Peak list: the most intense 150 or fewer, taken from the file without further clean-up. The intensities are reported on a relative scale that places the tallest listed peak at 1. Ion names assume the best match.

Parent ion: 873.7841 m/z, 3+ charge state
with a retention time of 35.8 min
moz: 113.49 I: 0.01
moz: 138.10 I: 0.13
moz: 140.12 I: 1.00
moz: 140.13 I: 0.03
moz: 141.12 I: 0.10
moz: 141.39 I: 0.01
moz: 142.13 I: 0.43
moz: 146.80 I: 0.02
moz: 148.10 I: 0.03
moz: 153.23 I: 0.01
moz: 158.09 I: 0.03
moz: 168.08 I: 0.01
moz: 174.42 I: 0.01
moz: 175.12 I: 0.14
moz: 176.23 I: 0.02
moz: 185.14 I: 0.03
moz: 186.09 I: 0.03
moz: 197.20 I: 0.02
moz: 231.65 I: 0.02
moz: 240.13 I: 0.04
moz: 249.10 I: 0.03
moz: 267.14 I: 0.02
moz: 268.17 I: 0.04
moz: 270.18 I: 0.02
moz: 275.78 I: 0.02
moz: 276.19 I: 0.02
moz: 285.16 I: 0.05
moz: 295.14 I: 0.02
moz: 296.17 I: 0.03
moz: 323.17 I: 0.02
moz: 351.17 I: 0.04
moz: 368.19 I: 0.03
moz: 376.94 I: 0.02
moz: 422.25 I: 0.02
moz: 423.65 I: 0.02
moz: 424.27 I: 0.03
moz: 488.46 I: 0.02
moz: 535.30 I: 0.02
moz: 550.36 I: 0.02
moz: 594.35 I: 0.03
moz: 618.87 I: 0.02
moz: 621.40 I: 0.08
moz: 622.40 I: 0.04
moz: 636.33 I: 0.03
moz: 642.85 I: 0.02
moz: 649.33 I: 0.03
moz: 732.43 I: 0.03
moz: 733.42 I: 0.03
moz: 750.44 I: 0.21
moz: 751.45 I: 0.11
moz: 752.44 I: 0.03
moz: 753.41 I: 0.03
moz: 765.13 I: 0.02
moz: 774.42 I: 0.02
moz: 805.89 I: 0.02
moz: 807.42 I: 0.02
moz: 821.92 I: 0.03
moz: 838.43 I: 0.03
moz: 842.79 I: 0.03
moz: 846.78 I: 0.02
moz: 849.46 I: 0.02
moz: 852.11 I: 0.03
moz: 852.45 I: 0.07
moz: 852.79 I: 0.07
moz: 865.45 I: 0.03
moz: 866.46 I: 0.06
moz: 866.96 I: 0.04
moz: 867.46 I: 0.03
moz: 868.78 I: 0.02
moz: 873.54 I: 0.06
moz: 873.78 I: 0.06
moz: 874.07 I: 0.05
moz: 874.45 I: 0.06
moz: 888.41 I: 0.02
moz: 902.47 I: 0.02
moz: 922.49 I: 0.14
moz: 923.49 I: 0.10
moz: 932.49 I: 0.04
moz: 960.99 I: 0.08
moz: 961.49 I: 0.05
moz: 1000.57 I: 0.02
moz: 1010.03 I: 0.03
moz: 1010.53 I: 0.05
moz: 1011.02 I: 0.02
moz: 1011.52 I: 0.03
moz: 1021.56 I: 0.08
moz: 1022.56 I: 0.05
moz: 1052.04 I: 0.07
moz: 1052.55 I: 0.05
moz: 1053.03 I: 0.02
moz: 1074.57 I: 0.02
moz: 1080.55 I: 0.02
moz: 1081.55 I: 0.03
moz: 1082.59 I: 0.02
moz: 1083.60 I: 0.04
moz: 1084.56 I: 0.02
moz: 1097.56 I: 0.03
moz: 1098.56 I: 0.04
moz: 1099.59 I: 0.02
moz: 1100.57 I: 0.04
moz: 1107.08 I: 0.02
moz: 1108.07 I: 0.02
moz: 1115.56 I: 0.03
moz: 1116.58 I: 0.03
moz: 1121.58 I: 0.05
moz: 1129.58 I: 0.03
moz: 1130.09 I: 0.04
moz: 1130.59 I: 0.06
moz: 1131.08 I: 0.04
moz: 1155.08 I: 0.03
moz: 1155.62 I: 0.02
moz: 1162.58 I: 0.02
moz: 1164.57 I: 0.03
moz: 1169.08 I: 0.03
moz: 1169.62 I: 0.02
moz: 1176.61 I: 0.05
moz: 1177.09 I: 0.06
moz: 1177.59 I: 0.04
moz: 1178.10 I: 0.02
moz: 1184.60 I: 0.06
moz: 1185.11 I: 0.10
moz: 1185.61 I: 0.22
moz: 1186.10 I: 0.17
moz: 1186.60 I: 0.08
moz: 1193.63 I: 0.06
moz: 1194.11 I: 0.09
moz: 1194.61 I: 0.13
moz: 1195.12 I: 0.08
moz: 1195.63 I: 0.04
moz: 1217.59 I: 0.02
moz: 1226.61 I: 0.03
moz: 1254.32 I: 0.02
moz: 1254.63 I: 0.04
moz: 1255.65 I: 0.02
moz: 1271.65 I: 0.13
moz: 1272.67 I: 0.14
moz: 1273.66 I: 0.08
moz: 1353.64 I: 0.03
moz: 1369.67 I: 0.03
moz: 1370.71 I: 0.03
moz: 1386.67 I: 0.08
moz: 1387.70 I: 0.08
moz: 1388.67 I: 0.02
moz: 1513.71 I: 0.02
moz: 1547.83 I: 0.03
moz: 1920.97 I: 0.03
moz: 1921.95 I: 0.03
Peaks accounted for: 142.13 [a1]; 158.09 [y1-NH3]; 175.12 [y1]; 285.16 [internal QGV]; 550.36 [y4]; 621.40 [y5]; 622.40 [y5 iso1]; 636.33 [y11^2+]; 732.43 [y6-H2O]; 733.42 [y6-NH3]; 750.44 [y6]; 751.45 [y6 iso1]; 866.46 [y15^2+]; 866.96 [y15^2+ iso1]; 867.46 [y15^2+ iso2]; 873.78 [p^3+]; 922.49 [y8]; 923.49 [y8 iso1]; 1010.03 [y18^2+]; 1010.53 [y18^2+ iso1]; 1011.02 [y18^2+ iso2]; 1011.52 [y18^2+ iso3]; 1021.56 [y9]; 1022.56 [y9 iso1]; 1254.63 [y11-NH3]; 1271.65 [y11]; 1272.67 [y11 iso1]; 1273.66 [y11 iso2]; 1386.67 [y12]
Candidates, best first:
1. (me2+4)-HQGVM(ox)VGMGQK(me2+4)DSYVGDEAQSK(me2+4)R: 80%
2. (me2+4)-HQGVMVGM(ox)GQK(me2+4)DSYVGDEAQSK(me2+4)R: 10%
Positional isomers that this scan does not fully resolve.

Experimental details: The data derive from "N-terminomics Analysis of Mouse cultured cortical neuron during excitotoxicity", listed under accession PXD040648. Sampled organism(s): Mus musculus. The digest was prepared with trypsin. Fragmentation was carried out by HCD, with LTQ Orbitrap as the instrument.